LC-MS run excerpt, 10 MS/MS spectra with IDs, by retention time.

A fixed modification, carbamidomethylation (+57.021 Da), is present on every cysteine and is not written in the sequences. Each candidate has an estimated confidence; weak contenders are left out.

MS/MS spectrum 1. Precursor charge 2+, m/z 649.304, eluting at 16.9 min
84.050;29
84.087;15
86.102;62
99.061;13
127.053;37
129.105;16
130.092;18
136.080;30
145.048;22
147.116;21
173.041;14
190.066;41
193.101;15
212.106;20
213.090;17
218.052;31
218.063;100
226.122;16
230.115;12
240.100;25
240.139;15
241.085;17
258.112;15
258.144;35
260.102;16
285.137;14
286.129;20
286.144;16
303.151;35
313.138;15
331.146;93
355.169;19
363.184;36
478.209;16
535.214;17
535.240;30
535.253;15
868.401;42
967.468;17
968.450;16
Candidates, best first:
  CGIVGYIGDSEK (prob. 99%)
Chemical formula: C55H88N14O20S; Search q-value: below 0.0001
Explained peaks:
84.050;29 [none]
84.087;15 [none]
86.102;62 [none]
99.061;13 [none]
127.053;37 [none]
129.105;16 [y1-18]
130.092;18 [none]
136.080;30 [none]
145.048;22 [none]
147.116;21 [y1]
173.041;14 [none]
190.066;41 [a2]
193.101;15 [none]
212.106;20 [none]
213.090;17 [none]
218.052;31 [none]
218.063;100 [b2]
226.122;16 [none]
230.115;12 [none]
240.100;25 [none]
240.139;15 [none]
241.085;17 [none]
258.112;15 [none]
258.144;35 [y2-18]
260.102;16 [none]
285.137;14 [none]
286.129;20 [none]
286.144;16 [int. IGD]
303.151;35 [a3]
313.138;15 [b3-18]
331.146;93 [b3]
355.169;19 [none]
363.184;36 [y3]
478.209;16 [y4]
535.214;17 [none]
535.240;30 [y5]
535.253;15 [none]
868.401;42 [y8]
967.468;17 [y9]
968.450;16 [none]

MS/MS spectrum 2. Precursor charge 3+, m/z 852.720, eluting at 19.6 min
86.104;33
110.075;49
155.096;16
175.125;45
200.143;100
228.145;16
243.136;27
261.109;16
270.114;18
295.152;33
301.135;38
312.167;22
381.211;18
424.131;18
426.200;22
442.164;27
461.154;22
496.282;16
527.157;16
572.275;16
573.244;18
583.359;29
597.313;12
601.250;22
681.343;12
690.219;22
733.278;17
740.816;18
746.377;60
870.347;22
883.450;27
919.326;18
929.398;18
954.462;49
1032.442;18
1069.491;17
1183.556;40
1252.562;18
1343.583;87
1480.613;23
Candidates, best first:
  NILENDTIYHCNDAHYSALHR (prob. 99%)
Chemical formula: C109H162N34O36S; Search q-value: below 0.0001
Explained peaks:
86.104;33 [none]
110.075;49 [none]
155.096;16 [none]
175.125;45 [y1]
200.143;100 [a2]
228.145;16 [none]
243.136;27 [none]
261.109;16 [none]
270.114;18 [none]
295.152;33 [y2-17]
301.135;38 [none]
312.167;22 [y2]
381.211;18 [none]
424.131;18 [none]
426.200;22 [none]
442.164;27 [none]
461.154;22 [int. YHC]
496.282;16 [y4]
527.157;16 [int. HCND]
572.275;16 [none]
573.244;18 [none]
583.359;29 [none]
597.313;12 [none]
601.250;22 [none]
681.343;12 [none]
690.219;22 [none]
733.278;17 [none]
740.816;18 [y12^2]
746.377;60 [y6]
870.347;22 [y14-17^2]
883.450;27 [y7]
919.326;18 [none]
929.398;18 [y15^2]
954.462;49 [y8]
1032.442;18 [none]
1069.491;17 [y9]
1183.556;40 [y10]
1252.562;18 [none]
1343.583;87 [y11]
1480.613;23 [y12]

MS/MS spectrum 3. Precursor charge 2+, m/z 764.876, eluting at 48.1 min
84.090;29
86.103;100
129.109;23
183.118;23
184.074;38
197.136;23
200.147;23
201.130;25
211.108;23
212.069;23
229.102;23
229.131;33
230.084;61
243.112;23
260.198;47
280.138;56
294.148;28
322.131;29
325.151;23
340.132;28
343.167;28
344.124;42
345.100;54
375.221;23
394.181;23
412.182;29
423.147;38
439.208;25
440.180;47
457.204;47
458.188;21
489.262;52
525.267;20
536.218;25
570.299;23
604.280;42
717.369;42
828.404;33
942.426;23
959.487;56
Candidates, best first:
  LDNNLNQLDNDLK (prob. 99%)
Chemical formula: C63H105N19O25; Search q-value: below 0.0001
Explained peaks:
84.090;29 [none]
86.103;100 [none]
129.109;23 [none]
183.118;23 [none]
184.074;38 [none]
197.136;23 [none]
200.147;23 [none]
201.130;25 [a2]
211.108;23 [b2-18]
212.069;23 [none]
229.102;23 [none]
229.131;33 [none]
230.084;61 [none]
243.112;23 [int. NQ]
260.198;47 [y2]
280.138;56 [none]
294.148;28 [none]
322.131;29 [none]
325.151;23 [b3-18]
340.132;28 [none]
343.167;28 [b3]
344.124;42 [int. DNN]
345.100;54 [int. DND]
375.221;23 [y3]
394.181;23 [none]
412.182;29 [none]
423.147;38 [none]
439.208;25 [b4-18]
440.180;47 [b4-17]
457.204;47 [b4]
458.188;21 [int. LDND]
489.262;52 [y4]
525.267;20 [none]
536.218;25 [none]
570.299;23 [b5]
604.280;42 [y5]
717.369;42 [y6]
828.404;33 [y7-17]
942.426;23 [y8-17]
959.487;56 [y8]

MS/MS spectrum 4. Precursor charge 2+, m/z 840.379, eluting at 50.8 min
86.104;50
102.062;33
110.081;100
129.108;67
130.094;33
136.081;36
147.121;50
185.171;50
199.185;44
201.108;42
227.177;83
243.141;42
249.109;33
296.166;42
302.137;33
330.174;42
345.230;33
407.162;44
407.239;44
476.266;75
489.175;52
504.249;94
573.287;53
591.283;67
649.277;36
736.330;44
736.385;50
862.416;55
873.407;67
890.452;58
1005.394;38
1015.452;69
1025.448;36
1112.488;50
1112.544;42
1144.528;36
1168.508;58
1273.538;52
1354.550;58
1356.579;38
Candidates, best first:
  (pyro)-QIAAHSYFNEEM(ox)IK (prob. 90%)
Chemical formula: C75H110N18O24S; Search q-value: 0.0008
Explained peaks:
86.104;50 [none]
102.062;33 [none]
110.081;100 [none]
129.108;67 [none]
130.094;33 [none]
136.081;36 [none]
147.121;50 [none]
185.171;50 [none]
199.185;44 [none]
201.108;42 [none]
227.177;83 [none]
243.141;42 [none]
249.109;33 [none]
296.166;42 [b3]
302.137;33 [none]
330.174;42 [none]
345.230;33 [none]
407.162;44 [none]
407.239;44 [y3]
476.266;75 [none]
489.175;52 [none]
504.249;94 [b5]
573.287;53 [b6-18]
591.283;67 [b6]
649.277;36 [none]
736.330;44 [b7-18]
736.385;50 [none]
862.416;55 [y7-64]
873.407;67 [none]
890.452;58 [none]
1005.394;38 [none]
1015.452;69 [b9]
1025.448;36 [none]
1112.488;50 [none]
1112.544;42 [none]
1144.528;36 [b10]
1168.508;58 [none]
1273.538;52 [b11]
1354.550;58 [none]
1356.579;38 [b12-64]

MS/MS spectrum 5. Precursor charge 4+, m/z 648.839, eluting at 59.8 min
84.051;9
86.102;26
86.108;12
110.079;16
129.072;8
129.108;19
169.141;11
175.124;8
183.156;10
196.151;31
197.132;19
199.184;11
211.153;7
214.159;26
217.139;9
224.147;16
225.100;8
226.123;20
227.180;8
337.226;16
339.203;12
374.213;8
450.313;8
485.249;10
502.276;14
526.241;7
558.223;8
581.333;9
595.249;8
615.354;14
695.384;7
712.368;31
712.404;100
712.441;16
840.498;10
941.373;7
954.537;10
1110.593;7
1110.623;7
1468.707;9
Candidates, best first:
  QIIIMMASHVNEDGVNKPIQAGAR (prob. 90%)
Chemical formula: C110H186N34O34S2; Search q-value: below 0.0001
Explained peaks:
84.051;9 [none]
86.102;26 [none]
86.108;12 [none]
110.079;16 [none]
129.072;8 [none]
129.108;19 [none]
169.141;11 [none]
175.124;8 [y1]
183.156;10 [none]
196.151;31 [none]
197.132;19 [none]
199.184;11 [none]
211.153;7 [none]
214.159;26 [a2]
217.139;9 [none]
224.147;16 [none]
225.100;8 [int. SH]
226.123;20 [none]
227.180;8 [none]
337.226;16 [b3-18]
339.203;12 [int. PIQ]
374.213;8 [y4]
450.313;8 [b4-18]
485.249;10 [y5-17]
502.276;14 [y5]
526.241;7 [none]
558.223;8 [none]
581.333;9 [b5-18]
595.249;8 [none]
615.354;14 [y6]
695.384;7 [y7-17]
712.368;31 [b6-18]
712.404;100 [y7]
712.441;16 [none]
840.498;10 [y8]
941.373;7 [none]
954.537;10 [y9]
1110.593;7 [none]
1110.623;7 [y11]
1468.707;9 [y14]

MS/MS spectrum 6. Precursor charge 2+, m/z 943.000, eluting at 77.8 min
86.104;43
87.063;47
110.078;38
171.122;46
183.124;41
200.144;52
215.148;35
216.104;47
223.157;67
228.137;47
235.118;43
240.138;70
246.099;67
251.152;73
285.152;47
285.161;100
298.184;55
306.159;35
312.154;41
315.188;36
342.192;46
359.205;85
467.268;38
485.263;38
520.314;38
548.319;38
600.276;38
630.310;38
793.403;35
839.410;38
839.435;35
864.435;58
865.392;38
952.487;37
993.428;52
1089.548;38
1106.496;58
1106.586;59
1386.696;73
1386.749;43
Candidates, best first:
  GLNITPSIHLSFDSQKK (prob. 90%)
Chemical formula: C84H137N23O26; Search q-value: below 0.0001
Explained peaks:
86.104;43 [none]
87.063;47 [none]
110.078;38 [none]
171.122;46 [none]
183.124;41 [none]
200.144;52 [none]
215.148;35 [none]
216.104;47 [none]
223.157;67 [none]
228.137;47 [none]
235.118;43 [none]
240.138;70 [none]
246.099;67 [none]
251.152;73 [none]
285.152;47 [b3]
285.161;100 [none]
298.184;55 [none]
306.159;35 [none]
312.154;41 [none]
315.188;36 [none]
342.192;46 [none]
359.205;85 [none]
467.268;38 [b9^2]
485.263;38 [none]
520.314;38 [none]
548.319;38 [none]
600.276;38 [none]
630.310;38 [none]
793.403;35 [none]
839.410;38 [none]
839.435;35 [y7]
864.435;58 [none]
865.392;38 [none]
952.487;37 [y8]
993.428;52 [none]
1089.548;38 [y9]
1106.496;58 [none]
1106.586;59 [none]
1386.696;73 [none]
1386.749;43 [y12]

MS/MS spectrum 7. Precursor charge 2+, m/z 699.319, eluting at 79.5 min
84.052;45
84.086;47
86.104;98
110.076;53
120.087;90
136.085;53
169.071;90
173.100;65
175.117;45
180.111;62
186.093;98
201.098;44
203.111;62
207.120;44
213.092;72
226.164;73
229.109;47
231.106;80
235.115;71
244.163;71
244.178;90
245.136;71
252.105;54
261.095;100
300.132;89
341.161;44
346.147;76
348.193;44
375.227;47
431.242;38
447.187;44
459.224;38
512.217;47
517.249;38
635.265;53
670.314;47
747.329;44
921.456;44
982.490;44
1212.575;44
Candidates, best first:
  GQTESFIMEMPK (prob. 90%)
Chemical formula: C60H96N14O20S2; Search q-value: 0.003
Explained peaks:
84.052;45 [none]
84.086;47 [none]
86.104;98 [none]
110.076;53 [none]
120.087;90 [none]
136.085;53 [none]
169.071;90 [none]
173.100;65 [none]
175.117;45 [none]
180.111;62 [none]
186.093;98 [b2]
201.098;44 [none]
203.111;62 [none]
207.120;44 [none]
213.092;72 [none]
226.164;73 [none]
229.109;47 [none]
231.106;80 [none]
235.115;71 [none]
244.163;71 [y2]
244.178;90 [none]
245.136;71 [none]
252.105;54 [none]
261.095;100 [none]
300.132;89 [none]
341.161;44 [none]
346.147;76 [none]
348.193;44 [none]
375.227;47 [none]
431.242;38 [none]
447.187;44 [none]
459.224;38 [none]
512.217;47 [none]
517.249;38 [none]
635.265;53 [y5]
670.314;47 [none]
747.329;44 [none]
921.456;44 [none]
982.490;44 [y8]
1212.575;44 [y10]

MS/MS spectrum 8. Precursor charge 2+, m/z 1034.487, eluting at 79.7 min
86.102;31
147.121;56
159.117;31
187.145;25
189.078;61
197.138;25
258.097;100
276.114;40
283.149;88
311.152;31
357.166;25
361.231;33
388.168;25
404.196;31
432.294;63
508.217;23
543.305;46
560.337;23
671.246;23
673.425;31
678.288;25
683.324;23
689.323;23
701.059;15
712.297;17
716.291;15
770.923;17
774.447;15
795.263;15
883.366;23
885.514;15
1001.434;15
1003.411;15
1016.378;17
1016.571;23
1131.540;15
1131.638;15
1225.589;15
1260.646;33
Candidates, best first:
  GMSVFGQTEDNQTIQATIK (prob. 90%)
Chemical formula: C87H142N24O32S; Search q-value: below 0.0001
Explained peaks:
86.102;31 [none]
147.121;56 [none]
159.117;31 [none]
187.145;25 [none]
189.078;61 [none]
197.138;25 [none]
258.097;100 [b3-18]
276.114;40 [none]
283.149;88 [none]
311.152;31 [none]
357.166;25 [b4-18]
361.231;33 [y3]
388.168;25 [none]
404.196;31 [none]
432.294;63 [y4]
508.217;23 [none]
543.305;46 [y5-17]
560.337;23 [y5]
671.246;23 [none]
673.425;31 [y6]
678.288;25 [none]
683.324;23 [none]
689.323;23 [b7-18]
701.059;15 [none]
712.297;17 [none]
716.291;15 [none]
770.923;17 [none]
774.447;15 [y7]
795.263;15 [none]
883.366;23 [none]
885.514;15 [y8-17]
1001.434;15 [none]
1003.411;15 [none]
1016.378;17 [none]
1016.571;23 [y9]
1131.540;15 [none]
1131.638;15 [y10]
1225.589;15 [none]
1260.646;33 [y11]

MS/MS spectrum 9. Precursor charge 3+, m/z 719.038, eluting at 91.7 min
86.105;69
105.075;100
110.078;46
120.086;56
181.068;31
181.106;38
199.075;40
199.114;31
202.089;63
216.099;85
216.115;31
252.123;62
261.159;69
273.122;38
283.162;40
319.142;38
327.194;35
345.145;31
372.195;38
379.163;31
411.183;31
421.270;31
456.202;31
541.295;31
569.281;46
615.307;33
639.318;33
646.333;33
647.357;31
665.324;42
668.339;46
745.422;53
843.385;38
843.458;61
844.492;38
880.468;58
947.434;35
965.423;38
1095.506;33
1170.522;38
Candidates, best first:
  SQESPTLHNGFIVVSNAINK (prob. 90%)
Chemical formula: C94H151N27O31; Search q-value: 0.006
Explained peaks:
86.105;69 [none]
105.075;100 [none]
110.078;46 [none]
120.086;56 [none]
181.068;31 [none]
181.106;38 [none]
199.075;40 [b2-17]
199.114;31 [none]
202.089;63 [none]
216.099;85 [b2]
216.115;31 [none]
252.123;62 [none]
261.159;69 [y2]
273.122;38 [none]
283.162;40 [none]
319.142;38 [none]
327.194;35 [none]
345.145;31 [b3]
372.195;38 [none]
379.163;31 [none]
411.183;31 [none]
421.270;31 [none]
456.202;31 [none]
541.295;31 [none]
569.281;46 [none]
615.307;33 [none]
639.318;33 [none]
646.333;33 [y6]
647.357;31 [y18^3]
665.324;42 [none]
668.339;46 [none]
745.422;53 [y7]
843.385;38 [none]
843.458;61 [none]
844.492;38 [y8]
880.468;58 [none]
947.434;35 [none]
965.423;38 [none]
1095.506;33 [none]
1170.522;38 [none]

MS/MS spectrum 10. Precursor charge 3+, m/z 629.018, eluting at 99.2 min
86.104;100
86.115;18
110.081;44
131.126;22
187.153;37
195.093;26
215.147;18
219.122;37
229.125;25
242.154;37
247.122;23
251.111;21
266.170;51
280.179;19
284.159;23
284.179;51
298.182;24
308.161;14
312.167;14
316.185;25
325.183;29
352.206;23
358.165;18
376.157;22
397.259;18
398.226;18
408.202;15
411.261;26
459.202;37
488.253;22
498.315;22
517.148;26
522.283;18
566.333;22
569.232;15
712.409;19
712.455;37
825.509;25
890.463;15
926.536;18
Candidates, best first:
  LQM(ox)VETLQTITLTIHK (prob. 99%)
Chemical formula: C83H145N21O26S; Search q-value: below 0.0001
Explained peaks:
86.104;100 [none]
86.115;18 [none]
110.081;44 [none]
131.126;22 [none]
187.153;37 [none]
195.093;26 [none]
215.147;18 [none]
219.122;37 [none]
229.125;25 [none]
242.154;37 [b2]
247.122;23 [none]
251.111;21 [none]
266.170;51 [none]
280.179;19 [none]
284.159;23 [none]
284.179;51 [y2]
298.182;24 [none]
308.161;14 [none]
312.167;14 [none]
316.185;25 [none]
325.183;29 [none]
352.206;23 [int. TIH]
358.165;18 [none]
376.157;22 [int. M(ox)VE]
397.259;18 [y3]
398.226;18 [none]
408.202;15 [none]
411.261;26 [none]
459.202;37 [none]
488.253;22 [b4]
498.315;22 [y4]
517.148;26 [none]
522.283;18 [none]
566.333;22 [none]
569.232;15 [none]
712.409;19 [none]
712.455;37 [y6]
825.509;25 [y7]
890.463;15 [none]
926.536;18 [y8]

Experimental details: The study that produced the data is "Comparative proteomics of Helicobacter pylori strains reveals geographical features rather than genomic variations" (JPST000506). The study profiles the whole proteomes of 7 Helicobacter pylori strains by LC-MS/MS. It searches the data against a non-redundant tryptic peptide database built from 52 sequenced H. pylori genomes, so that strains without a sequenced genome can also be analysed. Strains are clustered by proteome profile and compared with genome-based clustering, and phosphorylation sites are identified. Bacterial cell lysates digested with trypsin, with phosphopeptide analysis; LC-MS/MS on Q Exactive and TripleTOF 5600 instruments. Sample details: organism: Helicobacter pylori. Enzyme used for proteolysis: trypsin.